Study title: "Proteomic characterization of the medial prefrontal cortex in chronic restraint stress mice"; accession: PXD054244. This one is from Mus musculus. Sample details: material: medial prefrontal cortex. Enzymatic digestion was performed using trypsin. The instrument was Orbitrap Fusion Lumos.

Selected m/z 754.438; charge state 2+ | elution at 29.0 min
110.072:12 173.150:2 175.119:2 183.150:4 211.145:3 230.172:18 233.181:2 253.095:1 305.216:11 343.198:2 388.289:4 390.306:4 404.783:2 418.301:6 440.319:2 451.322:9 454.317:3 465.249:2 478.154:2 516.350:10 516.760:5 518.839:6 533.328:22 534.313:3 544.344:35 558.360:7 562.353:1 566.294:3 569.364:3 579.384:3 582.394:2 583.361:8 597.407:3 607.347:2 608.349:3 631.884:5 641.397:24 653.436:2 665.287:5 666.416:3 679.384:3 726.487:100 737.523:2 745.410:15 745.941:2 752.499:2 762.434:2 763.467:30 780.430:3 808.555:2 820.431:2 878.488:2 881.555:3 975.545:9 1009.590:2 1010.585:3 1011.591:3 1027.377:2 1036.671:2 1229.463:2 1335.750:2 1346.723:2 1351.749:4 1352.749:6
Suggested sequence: (+304.21)-LDPDPSQK(+304.21)
Posterior probability: 0.99
Alternatives: none close
Formula: C54[13C]14H112N12[15N]4O21
Calculated monoisotopic mass: 1506.8539 Da
Matched intensity: 26%
Cleavages seen: 7 of 7
Organism: Mus musculus
Neutral mass: 1506.861 Da
Fragment ions: {"451.322": "y1", "579.384": "y2", "666.416": "y3", "763.467": "y4", "878.488": "y5", "975.545": "y6", "418.301": "b1", "533.328": "b2", "745.410": "b4", "562.353": "y2-17", "390.306": "a1", "305.216": "intact tag"}